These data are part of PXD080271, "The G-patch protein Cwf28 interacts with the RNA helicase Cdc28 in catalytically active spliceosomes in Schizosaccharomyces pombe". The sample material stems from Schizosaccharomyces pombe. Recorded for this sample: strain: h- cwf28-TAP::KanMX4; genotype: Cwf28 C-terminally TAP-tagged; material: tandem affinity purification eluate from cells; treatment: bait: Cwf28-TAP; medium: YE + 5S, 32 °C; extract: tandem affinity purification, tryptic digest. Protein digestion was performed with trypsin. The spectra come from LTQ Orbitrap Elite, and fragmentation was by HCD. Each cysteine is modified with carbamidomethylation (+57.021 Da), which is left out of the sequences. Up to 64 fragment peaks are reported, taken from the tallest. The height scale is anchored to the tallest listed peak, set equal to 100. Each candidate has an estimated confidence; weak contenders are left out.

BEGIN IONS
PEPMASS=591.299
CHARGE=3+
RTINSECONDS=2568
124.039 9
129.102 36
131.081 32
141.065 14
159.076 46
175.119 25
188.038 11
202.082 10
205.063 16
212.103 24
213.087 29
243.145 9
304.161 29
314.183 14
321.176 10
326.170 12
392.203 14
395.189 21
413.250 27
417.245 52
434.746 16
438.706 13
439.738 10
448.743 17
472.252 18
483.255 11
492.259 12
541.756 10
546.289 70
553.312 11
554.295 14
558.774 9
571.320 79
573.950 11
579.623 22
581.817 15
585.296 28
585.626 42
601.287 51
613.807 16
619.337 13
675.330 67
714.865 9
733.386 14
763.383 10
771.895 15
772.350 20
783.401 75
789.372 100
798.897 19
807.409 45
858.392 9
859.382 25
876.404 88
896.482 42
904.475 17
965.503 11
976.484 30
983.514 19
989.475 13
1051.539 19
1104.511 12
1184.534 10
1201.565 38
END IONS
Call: GTANKVPDLSNEEIER, 99%
Modified residues: none; Monoisotopic mass: 1770.8748 Da; Intensity explained: 83%; Cleavages seen: 14 of 15; Taxon: Schizosaccharomyces pombe; Stretches of unproven order: G1-T2
Peak assignments: 175.119 y1 | 304.161 y2 | 417.245 y3 | 546.289 y4 | 675.330 y5 | 789.372 y6 | 395.189 y6 2+ | 876.404 y7 | 438.706 y7 2+ | 1104.511 y9 | 1201.565 y10 | 601.287 y10 2+ | 714.865 y12 2+ | 771.895 y13 2+ | 807.409 y14 2+ | 159.076 b2 | 472.252 b5 | 571.320 b6 | 783.401 b8 | 392.203 b8 2+ | 896.482 b9 | 448.743 b9 2+ | 983.514 b10 | 492.259 b10 2+ | 613.807 b12 2+ | 772.350 y6-NH3 | 858.392 y7-H2O | 859.382 y7-NH3 | 1184.534 y10-NH3 | 763.383 y13-NH3 2+ | 798.897 y14-NH3 2+ | 141.065 b2-H2O | 212.103 b3-H2O | 553.312 b6-H2O | 554.295 b6-NH3 | 439.738 b9-H2O 2+ | 965.503 b10-H2O | 483.255 b10-H2O 2+ | 131.081 a2 | 585.296 precursor-H2O 3+ | 585.626 precursor-NH3 3+ | 202.082 internal SN | 213.087 internal PD | 243.145 internal NK | 314.183 internal ANK | 326.170 internal PDL | 413.250 internal ANKV